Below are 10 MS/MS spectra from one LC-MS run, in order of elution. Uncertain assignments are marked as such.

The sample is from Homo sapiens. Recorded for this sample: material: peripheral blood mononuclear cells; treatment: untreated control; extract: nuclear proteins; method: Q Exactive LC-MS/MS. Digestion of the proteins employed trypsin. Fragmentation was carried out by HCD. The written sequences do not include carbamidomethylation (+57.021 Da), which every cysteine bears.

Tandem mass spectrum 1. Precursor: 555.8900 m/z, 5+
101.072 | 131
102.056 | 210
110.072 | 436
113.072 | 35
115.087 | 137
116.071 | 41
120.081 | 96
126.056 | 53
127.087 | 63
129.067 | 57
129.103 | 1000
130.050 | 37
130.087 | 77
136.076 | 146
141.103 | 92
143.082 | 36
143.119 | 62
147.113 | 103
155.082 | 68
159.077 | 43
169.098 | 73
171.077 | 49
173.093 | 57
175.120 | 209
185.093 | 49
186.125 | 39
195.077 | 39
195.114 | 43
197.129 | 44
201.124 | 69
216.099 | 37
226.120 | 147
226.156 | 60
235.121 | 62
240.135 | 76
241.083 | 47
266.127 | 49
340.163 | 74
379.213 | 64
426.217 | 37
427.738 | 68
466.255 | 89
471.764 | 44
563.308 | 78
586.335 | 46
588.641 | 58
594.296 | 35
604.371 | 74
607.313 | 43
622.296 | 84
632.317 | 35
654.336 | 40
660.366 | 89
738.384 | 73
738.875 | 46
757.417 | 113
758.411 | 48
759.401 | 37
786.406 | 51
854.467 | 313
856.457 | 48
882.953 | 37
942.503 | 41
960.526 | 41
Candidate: KPHQIPASTPQNPATSQHPPPPPGHR as its M+1 isotope
Reliability: 0.85
Elemental formula: C122H188N40O35; Theoretical neutral mass: 2773.4161 Da; From protein: T-cell surface antigen CD2 (CD2, P06729); Precursor neutral mass: 2774.414 Da (M+1 peak); Stretches of unproven order: K1-P2, H3-T9, P10-N12, P13-A14, T15-H18, P23-H25
Peak annotations: [(175.120, "y1 +R"), (466.255, "y4 +PGH"), (563.308, "y5 +P"), (660.366, "y6 +P"), (757.417, "y7 +P"), (379.213, "y7^2"), (854.467, "y8 +P"), (427.738, "y8^2"), (654.336, "y12^2"), (738.384, "y14^2 +PA"), (226.156, "b2 +KP"), (960.526, "b9"), (786.406, "y15-18^2"), (471.764, "b9-18^2"), (340.163, "int. PQN"), (622.296, "int. PATSQH"), (101.072, "Q immonium"), (110.072, "H immonium")]

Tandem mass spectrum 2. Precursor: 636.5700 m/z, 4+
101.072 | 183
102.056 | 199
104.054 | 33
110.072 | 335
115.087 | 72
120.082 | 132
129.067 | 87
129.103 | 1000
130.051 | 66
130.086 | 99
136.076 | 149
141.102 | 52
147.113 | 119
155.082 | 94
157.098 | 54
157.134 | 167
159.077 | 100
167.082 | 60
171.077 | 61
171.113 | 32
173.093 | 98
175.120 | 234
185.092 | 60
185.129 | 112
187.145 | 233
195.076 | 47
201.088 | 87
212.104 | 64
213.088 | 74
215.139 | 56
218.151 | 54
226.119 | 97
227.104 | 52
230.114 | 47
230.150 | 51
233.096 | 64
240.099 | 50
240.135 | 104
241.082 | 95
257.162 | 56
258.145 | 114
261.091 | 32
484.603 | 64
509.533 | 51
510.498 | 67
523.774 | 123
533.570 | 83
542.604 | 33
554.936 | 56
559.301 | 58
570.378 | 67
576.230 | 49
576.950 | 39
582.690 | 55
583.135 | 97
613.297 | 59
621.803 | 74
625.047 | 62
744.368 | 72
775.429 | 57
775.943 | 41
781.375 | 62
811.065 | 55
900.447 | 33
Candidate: IAEMETQKEKIHEDTKEINEK
Reliability: 0.60
Precursor neutral mass: 2542.251 Da
Peak annotations: [(147.113, "y1 +K"), (621.803, "y10^2"), (185.129, "b2 +IA"), (129.103, "y1-18"), (130.086, "y1-17"), (258.145, "y2-18"), (613.297, "y10-17^2"), (157.134, "a2"), (101.072, "Q immonium"), (102.056, "E immonium"), (104.054, "M immonium"), (110.072, "H immonium")]

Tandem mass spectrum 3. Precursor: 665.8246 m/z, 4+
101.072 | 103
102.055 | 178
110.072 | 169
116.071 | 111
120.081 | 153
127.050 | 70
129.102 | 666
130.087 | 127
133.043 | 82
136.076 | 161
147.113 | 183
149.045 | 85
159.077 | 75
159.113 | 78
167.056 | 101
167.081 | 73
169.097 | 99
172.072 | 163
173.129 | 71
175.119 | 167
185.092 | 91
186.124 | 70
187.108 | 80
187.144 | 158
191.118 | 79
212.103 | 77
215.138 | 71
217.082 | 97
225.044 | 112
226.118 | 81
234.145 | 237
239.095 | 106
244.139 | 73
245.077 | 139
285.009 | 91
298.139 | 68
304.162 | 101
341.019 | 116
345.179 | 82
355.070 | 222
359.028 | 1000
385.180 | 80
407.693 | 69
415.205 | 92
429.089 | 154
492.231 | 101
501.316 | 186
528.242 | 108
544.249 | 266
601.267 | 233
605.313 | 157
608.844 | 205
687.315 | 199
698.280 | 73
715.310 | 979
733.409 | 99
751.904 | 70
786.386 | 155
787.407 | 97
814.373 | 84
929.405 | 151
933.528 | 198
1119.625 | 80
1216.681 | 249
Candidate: SRGGGEGNVDETGNNPSVSLKLEESK
Reliability: 0.99
Elemental formula: C107H178N34O45; Theoretical neutral mass: 2659.2685 Da; From protein: Transcriptional regulator ATRX (ATRX, P46100); Precursor neutral mass: 2659.269 Da; Stretches of unproven order: S1-R2, E11-N15, S17-V18, S19-L20
Peak annotations: [(147.113, "y1 +K"), (234.145, "y2 +S"), (492.231, "y4 +EE"), (605.313, "y5 +L"), (733.409, "y6 +K"), (933.528, "y8 +SL"), (1119.625, "y10 +SV"), (1216.681, "y11 +P"), (608.844, "y11^2"), (244.139, "b2 +SR"), (415.205, "b5 +GGG"), (544.249, "b6 +E"), (601.267, "b7 +G"), (715.310, "b8 +N"), (814.373, "b9 +V"), (407.693, "b9^2"), (929.405, "b10 +D"), (129.102, "y1-18"), (130.087, "y1-17"), (345.179, "y3-18"), (698.280, "b8-17"), (687.315, "a8"), (786.386, "a9"), (172.072, "int. GGG"), (102.055, "E immonium")]

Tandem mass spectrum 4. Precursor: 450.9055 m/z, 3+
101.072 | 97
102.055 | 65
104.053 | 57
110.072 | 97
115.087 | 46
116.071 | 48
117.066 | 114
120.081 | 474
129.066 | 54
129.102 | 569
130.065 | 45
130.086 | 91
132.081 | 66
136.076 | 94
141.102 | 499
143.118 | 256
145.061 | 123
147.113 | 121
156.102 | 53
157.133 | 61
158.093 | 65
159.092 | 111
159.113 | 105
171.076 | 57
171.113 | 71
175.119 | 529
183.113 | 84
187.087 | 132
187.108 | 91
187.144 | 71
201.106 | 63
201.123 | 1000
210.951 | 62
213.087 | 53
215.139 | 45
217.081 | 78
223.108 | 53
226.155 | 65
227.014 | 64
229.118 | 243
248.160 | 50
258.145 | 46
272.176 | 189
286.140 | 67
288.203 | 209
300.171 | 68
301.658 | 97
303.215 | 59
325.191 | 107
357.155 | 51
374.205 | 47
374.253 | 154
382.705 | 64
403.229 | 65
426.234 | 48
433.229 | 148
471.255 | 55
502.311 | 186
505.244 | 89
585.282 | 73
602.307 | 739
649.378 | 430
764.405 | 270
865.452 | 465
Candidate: SGIDITDFQAKR
Reliability: 0.99
Elemental formula: C58H95N17O20; Theoretical neutral mass: 1349.6939 Da; From protein: Nuclear pore complex protein Nup153 (NUP153, P49790); Precursor neutral mass: 1349.695 Da; Stretches of unproven order: S1-G2, D4-I5
Peak annotations: [(175.119, "y1 +R"), (303.215, "y2 +K"), (374.253, "y3 +A"), (502.311, "y4 +Q"), (649.378, "y5 +F"), (325.191, "y5^2"), (764.405, "y6 +D"), (382.705, "y6^2"), (865.452, "y7 +T"), (433.229, "y7^2"), (145.061, "b2 +SG"), (258.145, "b3 +I"), (158.093, "y1-17"), (117.066, "a2"), (286.140, "int. GID"), (101.072, "Q immonium"), (120.081, "F immonium")]

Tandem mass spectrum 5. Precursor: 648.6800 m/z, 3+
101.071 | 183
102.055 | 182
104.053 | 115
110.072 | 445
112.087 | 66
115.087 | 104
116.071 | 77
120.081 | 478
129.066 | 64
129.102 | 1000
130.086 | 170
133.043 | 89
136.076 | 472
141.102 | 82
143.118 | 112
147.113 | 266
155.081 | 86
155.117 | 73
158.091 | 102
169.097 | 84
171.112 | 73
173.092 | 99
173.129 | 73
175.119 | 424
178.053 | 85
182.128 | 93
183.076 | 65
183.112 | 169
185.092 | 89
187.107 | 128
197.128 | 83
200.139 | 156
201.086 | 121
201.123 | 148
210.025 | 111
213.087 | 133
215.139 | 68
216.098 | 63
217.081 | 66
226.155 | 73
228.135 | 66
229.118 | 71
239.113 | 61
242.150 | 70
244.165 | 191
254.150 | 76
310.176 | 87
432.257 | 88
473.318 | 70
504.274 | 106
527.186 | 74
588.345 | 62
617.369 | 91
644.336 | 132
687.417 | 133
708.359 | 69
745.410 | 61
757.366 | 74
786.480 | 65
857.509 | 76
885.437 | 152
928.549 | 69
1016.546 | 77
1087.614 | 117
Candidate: QVADSEVKAGTLQLTVER
Reliability: 0.75
Next best: AGMSAEQAQGLLEKIATPK as its M+1 isotope [0.05]
Precursor neutral mass: 1943.018 Da
Peak annotations (top candidate): [(175.119, "y1 +R"), (504.274, "y4 +TVE"), (617.369, "y5 +L"), (745.410, "y6 +Q"), (1087.614, "y10"), (228.135, "b2 +QV"), (158.091, "y1-17"), (101.071, "a1"), (200.139, "a2"), (102.055, "E immonium"), (112.087, "R-17 immonium")]

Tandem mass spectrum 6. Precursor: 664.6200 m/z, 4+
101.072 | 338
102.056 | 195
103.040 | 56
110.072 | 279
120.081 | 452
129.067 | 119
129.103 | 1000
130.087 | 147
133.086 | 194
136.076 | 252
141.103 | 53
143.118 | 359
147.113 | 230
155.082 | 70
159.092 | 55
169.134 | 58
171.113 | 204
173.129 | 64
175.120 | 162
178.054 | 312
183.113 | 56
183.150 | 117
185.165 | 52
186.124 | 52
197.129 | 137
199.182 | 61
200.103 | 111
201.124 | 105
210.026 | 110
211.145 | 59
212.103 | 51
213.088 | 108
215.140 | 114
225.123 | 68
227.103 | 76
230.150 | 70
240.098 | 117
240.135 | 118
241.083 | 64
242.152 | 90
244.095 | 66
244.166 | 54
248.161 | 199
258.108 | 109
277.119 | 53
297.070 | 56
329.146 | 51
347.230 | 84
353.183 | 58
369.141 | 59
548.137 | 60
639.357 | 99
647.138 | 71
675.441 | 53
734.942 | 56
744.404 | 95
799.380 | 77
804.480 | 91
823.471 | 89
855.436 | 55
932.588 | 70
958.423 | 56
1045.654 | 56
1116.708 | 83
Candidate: VAQEKDQLQEQ[+0.9840]LQALKESLKVTK
Reliability: 0.20
Next best: VAQEKDQLQ[+0.9840]EQLQALKESLKVTK [0.20]; VAQEKDQ[+0.9840]LQEQLQALKESLKVTK [0.15]; VAQ[+0.9840]EKDQLQEQLQALKESLKVTK [0.15]
Precursor neutral mass: 2654.451 Da
Peak annotations (top candidate): [(147.113, "y1 +K"), (248.161, "y2 +T"), (347.230, "y3 +V"), (675.441, "y6 +SLK"), (804.480, "y7 +E"), (932.588, "y8 +K"), (1045.654, "y9 +L"), (1116.708, "y10 +A"), (171.113, "b2 +VA"), (799.380, "b7"), (129.103, "y1-18"), (130.087, "y1-17"), (230.150, "y2-18"), (734.942, "y13-18^2"), (143.118, "a2"), (329.146, "int. AQE"), (101.072, "Q immonium"), (102.056, "E immonium")]

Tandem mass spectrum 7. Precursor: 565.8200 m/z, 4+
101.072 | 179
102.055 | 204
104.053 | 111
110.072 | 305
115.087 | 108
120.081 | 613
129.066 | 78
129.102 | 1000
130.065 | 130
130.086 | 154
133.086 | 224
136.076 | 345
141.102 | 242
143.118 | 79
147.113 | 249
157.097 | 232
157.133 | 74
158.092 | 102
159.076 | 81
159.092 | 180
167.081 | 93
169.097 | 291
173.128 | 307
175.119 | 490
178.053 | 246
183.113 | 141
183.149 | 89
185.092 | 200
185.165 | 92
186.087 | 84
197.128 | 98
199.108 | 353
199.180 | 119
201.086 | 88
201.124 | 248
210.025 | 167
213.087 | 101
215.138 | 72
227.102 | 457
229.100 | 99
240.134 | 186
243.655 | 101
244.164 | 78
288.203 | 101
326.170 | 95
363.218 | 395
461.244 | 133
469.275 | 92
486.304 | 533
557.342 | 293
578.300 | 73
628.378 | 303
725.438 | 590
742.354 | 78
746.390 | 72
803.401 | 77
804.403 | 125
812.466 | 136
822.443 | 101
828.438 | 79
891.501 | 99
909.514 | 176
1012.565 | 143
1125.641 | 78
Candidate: LSAEAEKVLALPEPSPAAPTLR
Reliability: 0.99
Elemental formula: C101H170N26O32; Theoretical neutral mass: 2259.2474 Da; From protein: Plectin (PLEC, Q15149); Precursor neutral mass: 2259.251 Da; Stretches of unproven order: L1-S2, A3-V8, L9-A10, P12-E13, P19-T20
Peak annotations: [(175.119, "y1 +R"), (288.203, "y2 +L"), (486.304, "y4 +PT"), (243.655, "y4^2"), (557.342, "y5 +A"), (628.378, "y6 +A"), (725.438, "y7 +P"), (363.218, "y7^2"), (812.466, "y8 +S"), (909.514, "y9 +P"), (201.124, "b2 +LS"), (828.438, "b8"), (1012.565, "b10 +LA"), (1125.641, "b11 +L"), (158.092, "y1-17"), (469.275, "y4-17"), (891.501, "y9-18"), (183.113, "b2-18"), (173.128, "a2"), (244.164, "a3"), (240.134, "int. PAA"), (102.055, "E immonium")]

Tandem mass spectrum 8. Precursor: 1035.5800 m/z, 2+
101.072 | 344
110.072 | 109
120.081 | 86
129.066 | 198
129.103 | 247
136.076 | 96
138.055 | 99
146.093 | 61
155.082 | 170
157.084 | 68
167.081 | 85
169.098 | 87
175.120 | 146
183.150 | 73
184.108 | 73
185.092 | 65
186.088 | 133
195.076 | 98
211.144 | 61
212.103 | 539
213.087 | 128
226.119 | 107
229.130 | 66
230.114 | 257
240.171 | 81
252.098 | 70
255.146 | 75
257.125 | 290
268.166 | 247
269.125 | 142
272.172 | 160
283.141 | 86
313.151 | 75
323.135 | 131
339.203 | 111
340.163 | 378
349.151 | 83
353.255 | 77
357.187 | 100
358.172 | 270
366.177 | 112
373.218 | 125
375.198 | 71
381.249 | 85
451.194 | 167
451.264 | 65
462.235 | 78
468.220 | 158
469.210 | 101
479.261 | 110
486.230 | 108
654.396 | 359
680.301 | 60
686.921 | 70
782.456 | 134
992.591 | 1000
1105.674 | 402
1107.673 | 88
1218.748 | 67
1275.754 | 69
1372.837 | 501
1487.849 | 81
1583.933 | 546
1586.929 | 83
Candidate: AGQTQPNPGILPIQPALTPR as its M+1 isotope
Reliability: 0.90
Elemental formula: C92H153N27O27; Theoretical neutral mass: 2068.1429 Da; From protein: AP2-associated protein kinase 1 (AAK1, Q2M2I8); Precursor neutral mass: 2069.145 Da (M+1 peak); Stretches of unproven order: A1-G2, P6-N7, P8-G9, P12-I13, P15-L17
Peak annotations: [(175.120, "y1 +R"), (272.172, "y2 +P"), (373.218, "y3 +T"), (654.396, "y6 +PAL"), (782.456, "y7 +Q"), (992.591, "y9 +PI"), (1105.674, "y10 +L"), (1218.748, "y11 +I"), (1372.837, "y13 +PG"), (686.921, "y13^2"), (1583.933, "y15 +PN"), (129.066, "b2 +AG"), (257.125, "b3 +Q"), (358.172, "b4 +T"), (486.230, "b5 +Q"), (255.146, "y2-17"), (340.163, "b4-18"), (468.220, "b5-18"), (469.210, "b5-17"), (680.301, "b7-17"), (101.072, "a2"), (229.130, "a3"), (155.082, "int. PG"), (169.098, "int. PA"), (183.150, "int. LP-28"), (184.108, "int. PN-28"), (186.088, "int. GQ"), (211.144, "int. LP"), (212.103, "int. PN"), (226.119, "int. QP"), (230.114, "int. QT"), (268.166, "int. PGI"), (269.125, "int. NPG"), (339.203, "int. PIQ"), (366.177, "int. PNPG"), (381.249, "int. PGIL"), (479.261, "int. PNPGI")]

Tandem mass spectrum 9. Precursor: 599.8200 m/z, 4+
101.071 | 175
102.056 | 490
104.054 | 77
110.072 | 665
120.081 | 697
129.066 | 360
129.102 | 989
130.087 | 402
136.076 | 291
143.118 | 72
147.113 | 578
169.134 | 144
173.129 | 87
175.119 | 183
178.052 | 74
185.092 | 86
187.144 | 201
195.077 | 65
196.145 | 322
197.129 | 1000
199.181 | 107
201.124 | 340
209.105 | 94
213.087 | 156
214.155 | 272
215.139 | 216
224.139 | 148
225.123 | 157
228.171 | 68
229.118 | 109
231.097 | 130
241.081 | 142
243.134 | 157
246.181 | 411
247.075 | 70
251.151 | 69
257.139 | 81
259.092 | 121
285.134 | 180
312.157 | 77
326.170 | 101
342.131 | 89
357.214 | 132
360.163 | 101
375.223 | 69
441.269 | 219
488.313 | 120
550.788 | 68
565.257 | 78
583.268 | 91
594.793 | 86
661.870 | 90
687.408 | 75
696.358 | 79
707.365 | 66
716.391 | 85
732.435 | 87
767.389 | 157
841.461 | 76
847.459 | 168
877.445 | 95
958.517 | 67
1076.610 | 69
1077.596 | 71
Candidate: QIEETLAHFHLTKDMLLEVK as its M+1 isotope
Reliability: 0.85
Elemental formula: C108H175N27O32S; Theoretical neutral mass: 2394.2617 Da; From protein: Hexokinase-1 (HK1, P19367); Precursor neutral mass: 2395.251 Da (M+1 peak); Stretches of unproven order: Q1-L6, A7-L11, T12-K13, M15-L16
Peak annotations: [(147.113, "y1 +K"), (246.181, "y2 +V"), (375.223, "y3 +E"), (488.313, "y4 +L"), (732.435, "y6 +ML"), (847.459, "y7 +D"), (1076.610, "y9 +TK"), (841.461, "y14^2"), (129.102, "y1-18"), (130.087, "y1-17"), (228.171, "y2-18"), (357.214, "y3-18"), (958.517, "y8-17"), (224.139, "b2-18"), (225.123, "b2-17"), (583.268, "b5-18"), (696.358, "b6-18"), (767.389, "b7-18"), (594.793, "b10-18^2"), (101.071, "a1"), (214.155, "a2"), (102.056, "E immonium"), (104.054, "M immonium"), (110.072, "H immonium"), (120.081, "F immonium")]

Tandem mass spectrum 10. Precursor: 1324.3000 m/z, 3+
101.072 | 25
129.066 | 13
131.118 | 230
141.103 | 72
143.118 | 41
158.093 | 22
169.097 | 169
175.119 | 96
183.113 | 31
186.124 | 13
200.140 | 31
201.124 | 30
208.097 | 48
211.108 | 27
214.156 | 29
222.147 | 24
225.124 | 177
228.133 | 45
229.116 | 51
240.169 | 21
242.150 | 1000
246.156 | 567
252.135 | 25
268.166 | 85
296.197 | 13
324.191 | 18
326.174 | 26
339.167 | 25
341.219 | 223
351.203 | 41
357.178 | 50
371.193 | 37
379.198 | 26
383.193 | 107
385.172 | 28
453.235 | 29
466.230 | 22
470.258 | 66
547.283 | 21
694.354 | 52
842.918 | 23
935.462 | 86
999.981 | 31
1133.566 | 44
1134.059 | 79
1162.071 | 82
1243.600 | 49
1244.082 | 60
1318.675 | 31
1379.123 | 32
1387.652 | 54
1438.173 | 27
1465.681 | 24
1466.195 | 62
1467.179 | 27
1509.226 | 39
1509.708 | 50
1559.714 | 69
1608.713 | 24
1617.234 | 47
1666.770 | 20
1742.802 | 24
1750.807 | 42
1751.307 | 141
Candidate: LQVEPAVDTSGVQCYGPGIEGQGVFREATTEFSVDAR as its M+1 isotope
Reliability: 0.90
Elemental formula: C171H265N47O60S; Theoretical neutral mass: 3968.8851 Da; From protein: Filamin-A (FLNA, P21333); Precursor neutral mass: 3969.878 Da (M+1 peak); Stretches of unproven order: L1-Q2, P5-A6, G11-V12, Q13-C14, P17-I19, G21-Q22, G23-E31, S33-D35
Peak annotations: [(175.119, "y1 +R"), (246.156, "y2 +A"), (547.283, "y5 +SVD"), (694.354, "y6 +F"), (842.918, "y15^2"), (935.462, "y17^2 +GQ"), (999.981, "y18^2 +E"), (1133.566, "y21^2 +PGI"), (1162.071, "y22^2 +G"), (1243.600, "y23^2 +Y"), (1387.652, "y25^2 +QC"), (1465.681, "y27^2 +GV"), (1509.226, "y28^2 +S"), (1559.714, "y29^2 +T"), (1617.234, "y30^2 +D"), (1666.770, "y31^2 +V"), (1750.807, "y33^2 +PA"), (242.150, "b2 +LQ"), (341.219, "b3 +V"), (470.258, "b4 +E"), (158.093, "y1-17"), (339.167, "y6-17^2"), (1379.123, "y25-17^2"), (1608.713, "y30-17^2"), (225.124, "b2-17"), (324.191, "b3-17"), (453.235, "b4-17"), (214.156, "a2"), (141.103, "int. PA-28"), (169.097, "int. PA"), (200.140, "int. QV-28"), (228.133, "int. QV"), (268.166, "int. PAV"), (326.174, "int. VEP"), (357.178, "int. QVE"), (383.193, "int. PAVD"), (101.072, "Q immonium"), (1134.059, "y21^2 13C"), (1466.195, "y27^2 13C"), (1751.307, "y33^2 13C")]